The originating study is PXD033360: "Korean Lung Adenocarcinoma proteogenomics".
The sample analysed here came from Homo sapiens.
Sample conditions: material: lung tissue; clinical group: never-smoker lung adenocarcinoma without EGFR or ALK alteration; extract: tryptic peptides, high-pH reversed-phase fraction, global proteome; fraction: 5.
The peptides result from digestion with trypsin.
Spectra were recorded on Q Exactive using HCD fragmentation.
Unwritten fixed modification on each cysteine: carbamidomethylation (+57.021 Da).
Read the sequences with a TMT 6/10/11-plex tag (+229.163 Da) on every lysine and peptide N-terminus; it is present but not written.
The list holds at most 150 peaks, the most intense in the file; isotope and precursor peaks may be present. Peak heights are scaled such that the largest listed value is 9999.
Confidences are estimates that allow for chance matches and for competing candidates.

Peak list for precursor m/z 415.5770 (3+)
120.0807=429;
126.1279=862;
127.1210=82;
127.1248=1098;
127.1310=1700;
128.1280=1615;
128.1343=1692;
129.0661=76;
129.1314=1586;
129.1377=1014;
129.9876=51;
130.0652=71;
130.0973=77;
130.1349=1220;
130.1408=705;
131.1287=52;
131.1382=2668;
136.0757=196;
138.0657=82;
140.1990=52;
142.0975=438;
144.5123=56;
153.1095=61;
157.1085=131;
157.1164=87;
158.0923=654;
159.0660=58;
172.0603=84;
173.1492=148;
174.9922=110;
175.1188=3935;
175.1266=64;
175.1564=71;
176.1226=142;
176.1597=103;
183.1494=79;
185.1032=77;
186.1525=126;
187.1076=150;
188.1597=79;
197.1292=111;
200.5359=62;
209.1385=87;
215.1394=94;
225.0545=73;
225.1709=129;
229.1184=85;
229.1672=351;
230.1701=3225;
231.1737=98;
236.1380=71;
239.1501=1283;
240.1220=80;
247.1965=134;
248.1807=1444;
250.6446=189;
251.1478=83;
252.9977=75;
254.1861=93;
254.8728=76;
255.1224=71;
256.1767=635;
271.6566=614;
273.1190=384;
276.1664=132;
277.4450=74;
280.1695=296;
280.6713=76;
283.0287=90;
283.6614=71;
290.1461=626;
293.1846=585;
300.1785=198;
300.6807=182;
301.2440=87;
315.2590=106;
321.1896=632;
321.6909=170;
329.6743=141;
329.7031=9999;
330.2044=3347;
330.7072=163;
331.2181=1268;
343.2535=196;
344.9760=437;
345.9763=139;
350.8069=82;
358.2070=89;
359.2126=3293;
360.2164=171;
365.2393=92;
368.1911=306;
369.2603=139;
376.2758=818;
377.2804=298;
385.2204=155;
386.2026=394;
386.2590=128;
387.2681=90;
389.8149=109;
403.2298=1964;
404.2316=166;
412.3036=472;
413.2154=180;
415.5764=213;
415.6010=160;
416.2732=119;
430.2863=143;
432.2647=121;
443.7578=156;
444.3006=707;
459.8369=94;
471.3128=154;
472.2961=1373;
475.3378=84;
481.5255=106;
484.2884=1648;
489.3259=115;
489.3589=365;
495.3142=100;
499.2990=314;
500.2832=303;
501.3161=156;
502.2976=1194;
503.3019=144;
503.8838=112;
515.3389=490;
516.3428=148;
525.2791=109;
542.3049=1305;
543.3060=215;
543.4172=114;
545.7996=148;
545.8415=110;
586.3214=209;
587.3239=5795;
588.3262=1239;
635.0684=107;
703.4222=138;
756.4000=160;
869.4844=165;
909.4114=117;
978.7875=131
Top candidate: EIDVRIDR (medium) / EIDVRLDR (very low)
These differ only by I and L, which have the same mass.
Measured neutral mass: 1243.709 Da
Labelled peaks for the leading candidate: y1 at 175.1188; y2 at 290.1461; y3 at 403.2298; y4(2+) at 280.1695; y5(2+) at 329.7031; y7(2+) at 443.7578; b1 at 359.2126; b2 at 472.2961; b3 at 587.3239; y1-18 at 157.1085; y1-17 at 158.0923; y2-17 at 273.1190; y3-18 at 385.2204; y3-17 at 386.2026; y4-17 at 542.3049; y4-17(2+) at 271.6566; y5-17(2+) at 321.1896; y6-17 at 756.4000; y7-17 at 869.4844; a1 at 331.2181; a2 at 444.3006; prec(3+) at 415.5764; ID internal at 229.1184; VR internal at 256.1767; VRI internal at 369.2603; IDVR internal at 484.2884; tag ion at 230.1701; reporter ion at 126.1279; reporter ion at 127.1210; reporter ion at 127.1248; reporter ion at 127.1310; reporter ion at 128.1280; reporter ion at 128.1343; reporter ion at 129.1314; reporter ion at 129.1377; reporter ion at 130.1349; reporter ion at 130.1408; reporter ion at 131.1382; y1 isotope at 176.1226; tag ion isotope at 231.1737; y4(2+) isotope at 280.6713; y5-17(2+) isotope at 321.6909; y5(2+) isotope at 330.2044; y5(2+) 2nd isotope at 330.7072; b1 isotope at 360.2164; y3 isotope at 404.2316; y4-17 isotope at 543.3060; b3 isotope at 588.3262